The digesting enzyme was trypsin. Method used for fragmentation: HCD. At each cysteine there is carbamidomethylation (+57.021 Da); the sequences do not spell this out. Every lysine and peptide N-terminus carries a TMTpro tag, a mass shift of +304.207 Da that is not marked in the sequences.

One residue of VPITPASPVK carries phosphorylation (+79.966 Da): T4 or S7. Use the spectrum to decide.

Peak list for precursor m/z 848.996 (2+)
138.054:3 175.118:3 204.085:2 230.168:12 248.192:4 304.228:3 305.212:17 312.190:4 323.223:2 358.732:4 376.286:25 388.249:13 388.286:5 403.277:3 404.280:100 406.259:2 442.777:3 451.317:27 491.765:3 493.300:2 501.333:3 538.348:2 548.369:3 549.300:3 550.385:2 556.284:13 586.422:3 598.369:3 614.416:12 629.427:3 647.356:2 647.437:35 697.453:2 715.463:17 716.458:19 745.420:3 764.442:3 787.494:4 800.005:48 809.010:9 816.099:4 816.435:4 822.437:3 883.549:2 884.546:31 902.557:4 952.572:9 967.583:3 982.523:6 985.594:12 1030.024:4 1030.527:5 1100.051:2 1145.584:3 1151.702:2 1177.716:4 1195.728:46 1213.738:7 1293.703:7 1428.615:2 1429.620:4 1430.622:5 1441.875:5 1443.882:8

Modified at S7: VPITPAS[+79.9663]PVK. Localization to S7 is in line with y6++ at 491.765, b4 at 715.463 and y6 at 982.523; localization to T4 is not.

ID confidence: 0.99
Peak labels: 404.280: b1; 800.005: prec-H3PO4++; 1195.728: y9-H3PO4; 647.437: y3; 884.546: y6-H3PO4; 451.317: y1; 376.286: a1; 716.458: y4-H3PO4; 305.212: cleaved tag; 715.463: b4; 614.416: b3; 985.594: y7-H3PO4; 952.572: b7-H3PO4; 1293.703: y9; 982.523: y6; 312.190: internal PIT; 787.494: y5-H3PO4; 586.422: a3; 598.369: y9-H3PO4++; 442.777: y6-H3PO4++; 501.333: b2; 491.765: y6++; 629.427: y3-H2O; 550.385: y2; 647.356: y9++; 697.453: b4-H2O; 883.549: b6; 493.300: y7-H3PO4++